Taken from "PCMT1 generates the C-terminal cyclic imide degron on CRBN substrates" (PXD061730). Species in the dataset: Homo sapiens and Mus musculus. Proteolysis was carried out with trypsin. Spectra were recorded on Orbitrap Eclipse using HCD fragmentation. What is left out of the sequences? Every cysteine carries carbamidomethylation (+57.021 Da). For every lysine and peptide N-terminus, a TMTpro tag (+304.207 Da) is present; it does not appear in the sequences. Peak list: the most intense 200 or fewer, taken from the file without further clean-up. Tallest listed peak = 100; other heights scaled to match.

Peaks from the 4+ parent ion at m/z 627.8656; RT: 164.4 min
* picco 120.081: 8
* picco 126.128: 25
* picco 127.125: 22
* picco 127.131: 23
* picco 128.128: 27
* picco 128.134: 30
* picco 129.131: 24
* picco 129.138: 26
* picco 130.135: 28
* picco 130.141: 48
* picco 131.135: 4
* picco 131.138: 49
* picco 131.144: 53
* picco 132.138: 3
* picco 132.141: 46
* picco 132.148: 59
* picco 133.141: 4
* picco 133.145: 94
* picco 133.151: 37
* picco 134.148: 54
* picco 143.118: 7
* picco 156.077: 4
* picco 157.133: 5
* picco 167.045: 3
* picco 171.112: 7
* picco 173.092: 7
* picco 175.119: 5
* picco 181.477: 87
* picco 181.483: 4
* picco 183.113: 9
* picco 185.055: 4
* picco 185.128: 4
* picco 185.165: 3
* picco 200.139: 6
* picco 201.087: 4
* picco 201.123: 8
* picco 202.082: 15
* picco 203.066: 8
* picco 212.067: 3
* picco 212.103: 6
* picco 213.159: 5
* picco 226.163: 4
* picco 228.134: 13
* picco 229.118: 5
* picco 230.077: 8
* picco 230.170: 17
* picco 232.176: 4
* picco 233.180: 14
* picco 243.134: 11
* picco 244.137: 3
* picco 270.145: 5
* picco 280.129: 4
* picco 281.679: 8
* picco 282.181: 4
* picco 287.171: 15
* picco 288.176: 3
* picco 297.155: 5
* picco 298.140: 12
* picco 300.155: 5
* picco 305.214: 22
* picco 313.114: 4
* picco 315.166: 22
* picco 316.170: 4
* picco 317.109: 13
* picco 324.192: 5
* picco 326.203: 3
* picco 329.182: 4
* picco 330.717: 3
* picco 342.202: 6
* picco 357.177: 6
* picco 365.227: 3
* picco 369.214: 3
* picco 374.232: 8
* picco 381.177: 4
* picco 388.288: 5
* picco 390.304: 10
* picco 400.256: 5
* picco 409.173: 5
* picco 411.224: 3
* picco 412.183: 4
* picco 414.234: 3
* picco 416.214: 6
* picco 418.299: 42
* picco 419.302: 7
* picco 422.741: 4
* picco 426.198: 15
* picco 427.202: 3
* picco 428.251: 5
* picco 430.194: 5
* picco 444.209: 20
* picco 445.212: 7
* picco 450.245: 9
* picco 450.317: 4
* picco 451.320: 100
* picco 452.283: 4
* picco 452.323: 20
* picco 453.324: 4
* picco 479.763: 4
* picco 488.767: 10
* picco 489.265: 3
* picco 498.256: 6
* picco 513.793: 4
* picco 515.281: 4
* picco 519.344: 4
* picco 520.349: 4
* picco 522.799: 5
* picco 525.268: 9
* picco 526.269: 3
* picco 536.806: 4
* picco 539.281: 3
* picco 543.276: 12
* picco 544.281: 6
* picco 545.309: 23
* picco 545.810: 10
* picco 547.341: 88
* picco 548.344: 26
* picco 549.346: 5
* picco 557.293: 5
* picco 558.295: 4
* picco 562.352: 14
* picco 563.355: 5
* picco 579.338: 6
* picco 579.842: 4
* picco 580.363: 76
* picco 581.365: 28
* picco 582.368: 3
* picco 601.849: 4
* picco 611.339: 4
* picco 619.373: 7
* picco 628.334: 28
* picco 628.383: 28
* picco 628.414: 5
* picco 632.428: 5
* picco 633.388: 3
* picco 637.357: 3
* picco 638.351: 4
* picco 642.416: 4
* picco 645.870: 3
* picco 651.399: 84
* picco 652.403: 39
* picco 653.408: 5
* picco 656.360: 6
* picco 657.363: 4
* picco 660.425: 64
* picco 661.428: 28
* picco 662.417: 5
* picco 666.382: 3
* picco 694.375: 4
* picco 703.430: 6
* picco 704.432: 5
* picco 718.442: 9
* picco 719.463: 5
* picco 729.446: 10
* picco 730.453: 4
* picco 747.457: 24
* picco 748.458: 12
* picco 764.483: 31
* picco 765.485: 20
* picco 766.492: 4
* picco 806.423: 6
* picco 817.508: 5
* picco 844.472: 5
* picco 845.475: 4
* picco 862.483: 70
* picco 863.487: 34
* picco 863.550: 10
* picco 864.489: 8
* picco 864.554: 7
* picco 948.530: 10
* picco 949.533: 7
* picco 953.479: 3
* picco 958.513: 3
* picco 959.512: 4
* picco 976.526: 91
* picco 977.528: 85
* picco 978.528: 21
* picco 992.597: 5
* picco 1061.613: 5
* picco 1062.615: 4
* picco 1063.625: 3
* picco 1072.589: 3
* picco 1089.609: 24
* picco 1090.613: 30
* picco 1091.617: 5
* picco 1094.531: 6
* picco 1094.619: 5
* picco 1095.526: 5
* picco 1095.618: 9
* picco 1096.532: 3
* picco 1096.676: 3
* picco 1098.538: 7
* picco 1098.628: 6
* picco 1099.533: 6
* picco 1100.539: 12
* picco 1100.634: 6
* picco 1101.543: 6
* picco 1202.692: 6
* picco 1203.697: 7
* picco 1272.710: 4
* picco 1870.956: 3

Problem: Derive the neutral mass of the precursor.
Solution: First m/z − 1.00728, then × 4: 2507.433 Da.

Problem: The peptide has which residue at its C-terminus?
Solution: That is lysine (K).

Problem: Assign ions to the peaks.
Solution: 126.128 = reporter ion, 127.125 = reporter ion, 127.131 = reporter ion, 128.128 = reporter ion, 128.134 = reporter ion, 129.131 = reporter ion, 129.138 = reporter ion, 130.135 = reporter ion, 130.141 = reporter ion, 131.135 = reporter ion, 131.138 = reporter ion, 131.144 = reporter ion, 132.138 = reporter ion, 132.141 = reporter ion, 132.148 = reporter ion, 133.141 = reporter ion, 133.145 = reporter ion, 133.151 = reporter ion, 134.148 = reporter ion, 143.118 = int(GL-CO), 157.133 = int(LA-CO), 171.112 = int(GL), 173.092 = int(AE-CO), 183.113 = int(LS-H2O), 185.055 = int(SD-H2O), 185.128 = int(LA), 185.165 = int(VL-CO), 200.139 = int(NI-CO), 201.087 = int(AE), 201.123 = int(LS), 202.082 = int(SGG), 203.066 = int(SD), 213.159 = int(VL), 226.163 = y1^2, 228.134 = int(NI), 229.118 = int(EV), 230.077 = int(DN), 243.134 = int(EL), 244.137 = int(EL)+i, 281.679 = y2-H2O^2, 282.181 = y2-H2O^2+i, 300.155 = int(GLE), 305.214 = tag ion, 315.166 = int(ISGG), 316.170 = int(ISGG)+i, 317.109 = int(SDN), 324.192 = int(LEV-H2O), 326.203 = y3^2, 342.202 = int(LEV), 357.177 = int(GGLE), 374.232 = y4-NH3^2, 390.304 = a1, 418.299 = b1, 419.302 = b1+i, 428.251 = int(NIIS), 430.194 = int(LSDN), 451.320 = y1, 452.323 = y1+i, 453.324 = y1+2i, 519.344 = a2, 547.341 = b2, 548.344 = b2+i, 549.346 = b2+2i, 562.352 = y2-H2O, 563.355 = y2-H2O+i, 580.363 = y2, 581.365 = y2+i, 582.368 = y2+2i, 601.849 = y9-NH3^2, 632.428 = a3, 633.388 = y3-H2O, 642.416 = b3-H2O, 651.399 = y3, 652.403 = y3+i, 653.408 = y3+2i, 660.425 = b3, 661.428 = b3+i, 719.463 = a4, 729.446 = b4-H2O, 730.453 = b4-H2O+i, 747.457 = b4, 748.458 = b4+i, 764.483 = y4, 765.485 = y4+i, 766.492 = y4+2i, 844.472 = b5-H2O, 845.475 = b5-H2O+i, 862.483 = b5, 863.487 = b5+i, 863.550 = y5, 864.489 = b5+2i, 864.554 = y5+i, 948.530 = a6, 949.533 = a6+i, 958.513 = b6-H2O, 976.526 = b6, 977.528 = b6+i, 978.528 = b6+2i, 992.597 = y6, 1061.613 = a7, 1062.615 = a7+i, 1063.625 = a7+2i, 1072.589 = b7-NH3, 1089.609 = b7, 1090.613 = b7+i, 1091.617 = b7+2i, 1202.692 = b8, 1203.697 = b8+i, 1272.710 = b9-NH3

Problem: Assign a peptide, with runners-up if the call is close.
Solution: LELSDNIISGGLEVLAEK - 0.99

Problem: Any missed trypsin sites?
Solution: Missed cleavages: none.

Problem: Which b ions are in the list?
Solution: b1, b2, b3, b4, b5, b6, b7 and b8.

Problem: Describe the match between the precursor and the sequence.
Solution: The mass error is -0.4 ppm, as the calculated m/z is 627.8659.

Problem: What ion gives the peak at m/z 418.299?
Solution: The peak at m/z 418.299 is assigned to b1, which represents the first residue (L), charge 1+.